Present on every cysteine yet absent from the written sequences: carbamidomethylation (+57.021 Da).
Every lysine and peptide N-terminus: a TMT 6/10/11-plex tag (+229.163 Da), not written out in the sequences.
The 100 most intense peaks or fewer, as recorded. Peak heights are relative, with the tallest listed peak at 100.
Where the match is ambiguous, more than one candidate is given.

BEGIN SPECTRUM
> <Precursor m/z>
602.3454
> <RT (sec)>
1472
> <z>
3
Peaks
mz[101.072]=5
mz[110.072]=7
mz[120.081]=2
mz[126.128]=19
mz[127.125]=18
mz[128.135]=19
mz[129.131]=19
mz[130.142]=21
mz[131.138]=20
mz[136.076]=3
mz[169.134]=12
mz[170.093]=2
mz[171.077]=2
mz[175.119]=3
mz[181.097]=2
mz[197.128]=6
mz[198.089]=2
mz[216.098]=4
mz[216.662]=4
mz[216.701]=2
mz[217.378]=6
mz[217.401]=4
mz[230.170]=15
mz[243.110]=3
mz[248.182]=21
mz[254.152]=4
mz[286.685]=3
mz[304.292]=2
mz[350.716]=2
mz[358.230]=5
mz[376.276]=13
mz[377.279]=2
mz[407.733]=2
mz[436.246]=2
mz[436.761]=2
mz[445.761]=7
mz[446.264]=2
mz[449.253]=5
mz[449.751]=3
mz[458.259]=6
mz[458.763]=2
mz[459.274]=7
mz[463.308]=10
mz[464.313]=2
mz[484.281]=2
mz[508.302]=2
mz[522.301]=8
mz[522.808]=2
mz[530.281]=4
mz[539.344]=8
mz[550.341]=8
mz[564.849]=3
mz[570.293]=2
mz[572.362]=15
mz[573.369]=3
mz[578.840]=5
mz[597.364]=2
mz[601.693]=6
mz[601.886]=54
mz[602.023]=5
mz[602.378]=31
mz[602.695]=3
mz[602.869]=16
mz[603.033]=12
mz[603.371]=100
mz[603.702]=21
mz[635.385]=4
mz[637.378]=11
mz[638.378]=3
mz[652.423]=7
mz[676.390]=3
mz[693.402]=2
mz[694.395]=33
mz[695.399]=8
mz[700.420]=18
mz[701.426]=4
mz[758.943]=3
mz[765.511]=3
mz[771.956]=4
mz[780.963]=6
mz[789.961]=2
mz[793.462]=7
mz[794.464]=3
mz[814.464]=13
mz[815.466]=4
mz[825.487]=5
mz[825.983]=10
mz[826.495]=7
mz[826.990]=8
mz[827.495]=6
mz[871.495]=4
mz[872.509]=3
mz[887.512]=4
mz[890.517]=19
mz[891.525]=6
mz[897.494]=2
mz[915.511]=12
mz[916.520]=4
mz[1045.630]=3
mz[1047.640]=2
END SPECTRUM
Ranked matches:
- QTLQNTPVGSSSK (confidence 99%)
Elemental formula: C71[13C]8H135N19[15N]2O26 | Monoisotopic mass: 1804.0096 Da | Explained intensity: 47% | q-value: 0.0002 | Taxon: Rattus norvegicus | Residues the ladder does not order: none
Fragment matches: imm. Q at 101.072 | reporter ion at 126.128 | reporter ion at 127.125 | reporter ion at 128.135 | reporter ion at 129.131 | reporter ion at 130.142 | reporter ion at 131.138 | int(PV-28) at 169.134 | int(PV) at 197.128 | int(NT-18) at 198.089 | int(NT) at 216.098 | cleaved tag at 230.170 | int(QN) at 243.110 | int(PVG) at 254.152 | b1 at 358.230 | y1 at 376.276 | y1 iso1 at 377.279 | y7-18^2+ at 436.761 | y7^2+ at 445.761 | y7^2+ iso1 at 446.264 | b2 at 459.274 | y2 at 463.308 | y2 iso1 at 464.313 | y3 at 550.341 | b3 at 572.362 | b3 iso1 at 573.369 | y4 at 637.378 | y4 iso1 at 638.378 | y5-18 at 676.390 | y5 at 694.395 | y5 iso1 at 695.399 | b4 at 700.420 | b4 iso1 at 701.426 | y6 at 793.462 | y6 iso1 at 794.464 | b5 at 814.464 | b5 iso1 at 815.466 | y7-18 at 872.509 | a6 at 887.512 | y7 at 890.517 | y7 iso1 at 891.525 | b6-18 at 897.494 | b6 at 915.511 | b6 iso1 at 916.520

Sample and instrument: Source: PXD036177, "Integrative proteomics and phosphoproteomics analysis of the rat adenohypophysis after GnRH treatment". Sample source (organism): Rattus norvegicus. The sample: material: adenohypophysis; multiplexed conditions: negative control and GnRH (gonadorelin) treated. Proteolysis: trypsin. Measured on Q Exactive HF (HCD).